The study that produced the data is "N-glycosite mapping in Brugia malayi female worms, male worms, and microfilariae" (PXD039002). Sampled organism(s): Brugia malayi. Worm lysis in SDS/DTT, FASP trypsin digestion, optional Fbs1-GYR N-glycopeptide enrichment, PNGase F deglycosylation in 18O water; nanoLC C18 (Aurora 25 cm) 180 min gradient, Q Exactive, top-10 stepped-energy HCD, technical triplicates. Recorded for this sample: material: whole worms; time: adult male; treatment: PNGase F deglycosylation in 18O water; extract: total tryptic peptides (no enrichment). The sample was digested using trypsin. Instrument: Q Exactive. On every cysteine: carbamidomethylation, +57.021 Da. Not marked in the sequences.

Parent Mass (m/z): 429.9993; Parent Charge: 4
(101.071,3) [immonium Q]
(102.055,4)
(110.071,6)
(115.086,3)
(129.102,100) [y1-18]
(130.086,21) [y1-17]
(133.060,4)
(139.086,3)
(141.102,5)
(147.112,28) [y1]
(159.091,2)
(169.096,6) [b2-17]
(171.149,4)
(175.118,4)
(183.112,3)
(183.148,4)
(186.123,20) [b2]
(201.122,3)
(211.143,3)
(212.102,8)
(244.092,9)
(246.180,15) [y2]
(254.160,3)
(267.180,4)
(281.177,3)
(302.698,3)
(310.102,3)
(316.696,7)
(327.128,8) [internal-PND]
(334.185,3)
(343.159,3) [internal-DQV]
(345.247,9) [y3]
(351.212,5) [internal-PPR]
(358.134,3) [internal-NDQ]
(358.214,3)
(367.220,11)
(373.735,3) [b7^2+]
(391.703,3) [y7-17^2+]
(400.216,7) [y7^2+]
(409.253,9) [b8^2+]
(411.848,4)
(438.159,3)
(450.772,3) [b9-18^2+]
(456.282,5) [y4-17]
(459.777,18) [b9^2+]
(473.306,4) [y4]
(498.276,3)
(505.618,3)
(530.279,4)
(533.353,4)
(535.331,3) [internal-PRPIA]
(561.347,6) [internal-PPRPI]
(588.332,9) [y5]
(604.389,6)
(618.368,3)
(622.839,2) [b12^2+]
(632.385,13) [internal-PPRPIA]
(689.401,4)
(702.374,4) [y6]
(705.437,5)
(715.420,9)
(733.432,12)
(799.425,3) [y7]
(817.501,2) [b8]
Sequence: GKPPRPIATPNDQVVK - 99%
PTMs: none; Theoretical neutral mass: 1715.9683 Da; Explained intensity: 66%; Order taken from the database: G1-K2, P3-I7